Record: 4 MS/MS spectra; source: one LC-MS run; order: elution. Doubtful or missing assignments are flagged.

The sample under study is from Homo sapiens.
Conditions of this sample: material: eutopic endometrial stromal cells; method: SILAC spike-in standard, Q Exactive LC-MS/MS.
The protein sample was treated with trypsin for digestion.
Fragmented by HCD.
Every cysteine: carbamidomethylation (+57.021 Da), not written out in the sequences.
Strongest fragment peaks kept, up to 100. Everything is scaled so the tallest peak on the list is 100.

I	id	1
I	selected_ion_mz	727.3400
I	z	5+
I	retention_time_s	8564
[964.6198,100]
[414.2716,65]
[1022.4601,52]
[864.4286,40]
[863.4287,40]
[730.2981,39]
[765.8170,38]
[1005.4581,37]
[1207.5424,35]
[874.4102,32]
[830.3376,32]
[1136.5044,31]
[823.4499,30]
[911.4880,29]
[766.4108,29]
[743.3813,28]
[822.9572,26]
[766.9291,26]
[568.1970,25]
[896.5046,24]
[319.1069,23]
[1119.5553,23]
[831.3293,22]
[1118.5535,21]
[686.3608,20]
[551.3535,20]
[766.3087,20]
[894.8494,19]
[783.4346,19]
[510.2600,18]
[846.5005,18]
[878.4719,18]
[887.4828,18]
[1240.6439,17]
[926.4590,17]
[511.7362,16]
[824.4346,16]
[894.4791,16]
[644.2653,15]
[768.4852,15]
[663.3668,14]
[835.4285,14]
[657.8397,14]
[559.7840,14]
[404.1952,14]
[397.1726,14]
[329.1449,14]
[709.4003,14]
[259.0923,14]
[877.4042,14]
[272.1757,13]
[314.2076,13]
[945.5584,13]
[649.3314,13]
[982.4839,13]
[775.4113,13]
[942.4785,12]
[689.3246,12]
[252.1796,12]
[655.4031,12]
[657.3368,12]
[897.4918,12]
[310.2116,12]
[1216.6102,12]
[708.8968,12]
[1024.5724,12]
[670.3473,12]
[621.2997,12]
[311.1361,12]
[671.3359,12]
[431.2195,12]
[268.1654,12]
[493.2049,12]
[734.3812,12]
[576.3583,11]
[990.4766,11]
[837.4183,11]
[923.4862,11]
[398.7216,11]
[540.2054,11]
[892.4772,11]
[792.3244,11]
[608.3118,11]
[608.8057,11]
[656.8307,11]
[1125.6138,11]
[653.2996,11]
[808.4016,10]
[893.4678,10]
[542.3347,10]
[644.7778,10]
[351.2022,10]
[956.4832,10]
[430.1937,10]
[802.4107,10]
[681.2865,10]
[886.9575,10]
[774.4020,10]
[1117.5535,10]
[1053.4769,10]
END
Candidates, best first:
#1 GKLEGADHSCTMGDAEEAQ(+0.98)IDDEAHPVLLQPVAK: fair, 70%
#2 GKLEGADHSCTMGDAEEAQIDDEAHPVLLQPVAK isolated at M+1: speculative, 30%
Deamidation and a 13C precursor both add about 1 Da.
Organism: Homo sapiens
Ion assignments (best match): 268.17 is int. PVA, 310.21 is int. PVL, 414.27 is y4, 542.33 is y5, 551.35 is y10++, 644.27 is b12++, 655.40 is y6, 671.34 is b7, 708.90 is y13++, 709.40 is y13++ iso1, 730.30 is b14++, 765.82 is b15++, 766.41 is y14++, 768.49 is y7, 808.40 is b8, 822.96 is y15++, 830.34 is b16++, 877.40 is b9-H2O, 878.47 is y16-H2O++, 887.48 is y16++, 894.85 is b17++, 964.62 is y9

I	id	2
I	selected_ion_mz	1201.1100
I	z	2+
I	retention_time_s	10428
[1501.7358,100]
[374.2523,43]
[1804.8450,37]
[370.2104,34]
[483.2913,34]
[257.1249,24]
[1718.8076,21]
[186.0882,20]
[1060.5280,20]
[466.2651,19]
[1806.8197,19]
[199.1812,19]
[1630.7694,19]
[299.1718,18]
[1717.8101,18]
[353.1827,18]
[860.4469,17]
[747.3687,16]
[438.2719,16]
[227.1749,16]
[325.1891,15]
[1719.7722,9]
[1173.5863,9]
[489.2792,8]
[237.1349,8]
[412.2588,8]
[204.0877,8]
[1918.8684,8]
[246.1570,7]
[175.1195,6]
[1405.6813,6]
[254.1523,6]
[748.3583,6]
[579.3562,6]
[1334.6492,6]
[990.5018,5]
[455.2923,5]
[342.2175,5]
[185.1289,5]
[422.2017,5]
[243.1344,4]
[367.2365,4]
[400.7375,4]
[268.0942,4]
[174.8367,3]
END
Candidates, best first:
#1 IIANALSSEPACLAEIEEDKAR isolated at M+1: good, 90%
PTMs: only the fixed ones
Formula: C101H170N28O37S
Organism: Homo sapiens
Order not fixed by the main ion series: A3-N4, P10-L13, A14-E15
Ion assignments: 175.12 is y1, 185.13 is int. IA, 186.09 is int. AN, 199.18 is a2, 227.17 is b2, 243.13 is int. EI, 246.16 is y2, 257.12 is int. ANA, 299.17 is int. IAN, 370.21 is int. IANA, 374.25 is y3, 412.26 is b4, 466.27 is b5-NH3, 483.29 is b5, 489.28 is y4, 579.36 is b6-NH3, 747.37 is y6, 860.45 is y7, 1060.53 is y9, 1501.74 is y13, 1630.77 is y14, 1717.81 is y15, 1718.81 is y15 iso1, 1804.85 is y16

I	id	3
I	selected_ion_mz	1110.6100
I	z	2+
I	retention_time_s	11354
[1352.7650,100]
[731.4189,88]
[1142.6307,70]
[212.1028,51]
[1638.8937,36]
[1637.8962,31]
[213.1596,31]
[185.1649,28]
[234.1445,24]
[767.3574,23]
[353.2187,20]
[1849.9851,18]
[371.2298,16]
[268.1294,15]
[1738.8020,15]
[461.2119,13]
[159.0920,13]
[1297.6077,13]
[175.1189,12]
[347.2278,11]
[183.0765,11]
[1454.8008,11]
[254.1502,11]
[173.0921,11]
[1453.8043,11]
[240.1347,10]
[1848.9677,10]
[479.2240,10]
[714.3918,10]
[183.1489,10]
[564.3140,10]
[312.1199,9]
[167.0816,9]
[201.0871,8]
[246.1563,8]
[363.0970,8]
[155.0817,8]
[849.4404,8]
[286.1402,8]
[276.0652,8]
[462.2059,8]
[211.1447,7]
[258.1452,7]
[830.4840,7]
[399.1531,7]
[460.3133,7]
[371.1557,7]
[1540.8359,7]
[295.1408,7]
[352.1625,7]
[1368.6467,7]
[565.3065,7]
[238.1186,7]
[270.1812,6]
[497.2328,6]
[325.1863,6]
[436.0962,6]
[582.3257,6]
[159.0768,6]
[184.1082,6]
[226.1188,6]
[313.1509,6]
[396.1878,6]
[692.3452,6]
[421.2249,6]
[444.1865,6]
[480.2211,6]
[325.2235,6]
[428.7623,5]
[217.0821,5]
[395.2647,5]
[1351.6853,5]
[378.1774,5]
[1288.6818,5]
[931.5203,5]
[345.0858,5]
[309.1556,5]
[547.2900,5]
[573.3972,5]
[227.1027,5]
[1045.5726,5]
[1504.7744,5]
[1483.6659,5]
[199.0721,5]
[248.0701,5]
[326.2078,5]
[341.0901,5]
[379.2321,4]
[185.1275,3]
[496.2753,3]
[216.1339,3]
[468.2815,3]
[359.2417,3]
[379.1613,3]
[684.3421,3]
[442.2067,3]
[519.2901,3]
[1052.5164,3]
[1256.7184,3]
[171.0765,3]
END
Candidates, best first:
#1 LVGTPNPSTPLPNTVPQFIAR isolated at M+1: good, 90%
PTMs: none
Formula: C101H163N27O29
Organism: Homo sapiens
Order not fixed by the main ion series: L1-V2, P10-L11, P16-F18
Ion assignments: 159.08 is int. GT, 175.12 is y1, 183.15 is int. PL-CO, 184.11 is int. PN-CO, 185.13 is int. IA, 185.16 is a2, 211.14 is int. PL, 212.10 is int. PN, 213.16 is b2, 226.12 is int. PQ, 240.13 is int. VGT-H2O, 246.16 is y2, 258.15 is int. VGT, 268.13 is int. PST-H2O, 270.18 is b3, 286.14 is int. PST, 295.14 is int. TPN-H2O, 309.16 is int. PNP, 313.15 is int. TPN, 325.19 is int. LPN, 353.22 is b4-H2O, 359.24 is y3, 371.23 is b4, 396.19 is int. PNPS, 468.28 is b5, 496.28 is int. PSTPL, 497.23 is int. PNPST, 564.31 is b6-H2O, 565.31 is b6-NH3, 582.33 is b6, 714.39 is y6-NH3, 731.42 is y6, 830.48 is y7, 849.44 is b9-H2O, 931.52 is y8, 1045.57 is y9, 1142.63 is y10, 1288.68 is b13, 1352.77 is y12, 1453.80 is y13, 1454.80 is y13 iso1, 1540.84 is y14, 1637.90 is y15, 1638.89 is y15 iso1, 1848.97 is y17, 1849.99 is y17 iso1

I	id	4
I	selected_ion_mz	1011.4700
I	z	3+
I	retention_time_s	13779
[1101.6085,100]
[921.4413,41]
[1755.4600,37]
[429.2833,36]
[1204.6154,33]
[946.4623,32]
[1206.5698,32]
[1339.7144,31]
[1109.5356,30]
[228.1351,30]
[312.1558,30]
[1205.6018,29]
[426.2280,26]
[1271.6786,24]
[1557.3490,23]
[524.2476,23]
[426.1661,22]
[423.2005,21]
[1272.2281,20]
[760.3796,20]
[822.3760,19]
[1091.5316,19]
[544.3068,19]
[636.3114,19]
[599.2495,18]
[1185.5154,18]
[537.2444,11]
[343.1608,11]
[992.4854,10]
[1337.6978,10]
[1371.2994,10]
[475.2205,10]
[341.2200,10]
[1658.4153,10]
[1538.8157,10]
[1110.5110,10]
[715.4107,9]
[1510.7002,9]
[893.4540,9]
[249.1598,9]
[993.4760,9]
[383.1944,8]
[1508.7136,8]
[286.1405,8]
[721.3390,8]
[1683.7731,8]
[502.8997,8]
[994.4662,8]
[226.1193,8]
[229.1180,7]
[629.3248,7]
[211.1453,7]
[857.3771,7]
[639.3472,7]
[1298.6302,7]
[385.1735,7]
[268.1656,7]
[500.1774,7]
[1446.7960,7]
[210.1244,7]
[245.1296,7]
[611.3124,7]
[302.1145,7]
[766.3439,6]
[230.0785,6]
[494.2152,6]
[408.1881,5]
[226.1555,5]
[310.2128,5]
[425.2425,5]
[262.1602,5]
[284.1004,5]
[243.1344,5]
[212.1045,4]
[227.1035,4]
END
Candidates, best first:
#1 DGIHNVEGVAVDWMGDNLYWTDDGPKK isolated at M+1: good, 90%
PTMs: none
Formula: C134H195N35O44S
Organism: Homo sapiens
Order not fixed by the main ion series: D1-I3, E7-G8, W13-M14, G15-L18, T21-D22, G24-K27
Ion assignments: 212.10 is b4++, 228.14 is int. GVA, 286.14 is b3, 343.16 is int. NVE, 423.20 is b4, 429.28 is y4, 537.24 is b5, 544.31 is y5, 636.31 is b6, 760.38 is y7, 822.38 is b8, 893.45 is a9, 921.44 is b9, 946.46 is y8, 992.49 is b10, 1091.53 is b11, 1109.54 is y9, 1204.62 is y10-H2O, 1205.60 is y10-NH3, 1206.57 is b12, 1508.71 is y13